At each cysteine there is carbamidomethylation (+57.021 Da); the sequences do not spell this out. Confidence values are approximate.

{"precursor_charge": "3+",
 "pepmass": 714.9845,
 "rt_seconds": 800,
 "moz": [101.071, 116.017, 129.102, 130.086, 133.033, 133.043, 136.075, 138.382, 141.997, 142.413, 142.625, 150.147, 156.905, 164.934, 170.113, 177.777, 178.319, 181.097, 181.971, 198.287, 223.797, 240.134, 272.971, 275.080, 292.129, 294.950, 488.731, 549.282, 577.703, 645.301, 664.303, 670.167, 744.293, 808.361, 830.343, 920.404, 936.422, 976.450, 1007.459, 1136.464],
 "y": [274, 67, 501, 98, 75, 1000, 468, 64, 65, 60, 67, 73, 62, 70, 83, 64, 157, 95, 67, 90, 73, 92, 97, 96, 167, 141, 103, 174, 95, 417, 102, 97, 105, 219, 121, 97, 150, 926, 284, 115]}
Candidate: KENCLYQACPSQDCNKK
Confidence in the match: good
Alternative assignments: n/a
PTMs: only the fixed ones
Error: +1.1 ppm
Explained intensity: 72%
Measured neutral mass: 2141.932 Da
Order not fixed by the main ion series: K1-L5, P10-Q12, C14-K17
Peaks accounted for: 101.071 [Q immonium], 129.102 [y1-H2O], 130.086 [y1-NH3], 133.043 [C(cam) immonium], 136.075 [Y immonium], 240.134 [b2-H2O], 275.080 [internal NC], 292.129 [internal YQ], 488.731 [y8++], 549.282 [y4], 645.301 [b5], 664.303 [y5], 808.361 [b6], 936.422 [b7], 976.450 [y8], 1007.459 [b8], 1136.464 [y9]

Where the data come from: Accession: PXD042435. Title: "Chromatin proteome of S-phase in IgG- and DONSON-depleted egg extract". Sample origin: Xenopus laevis. The protease used was trypsin. Source instrument: Orbitrap Fusion Lumos.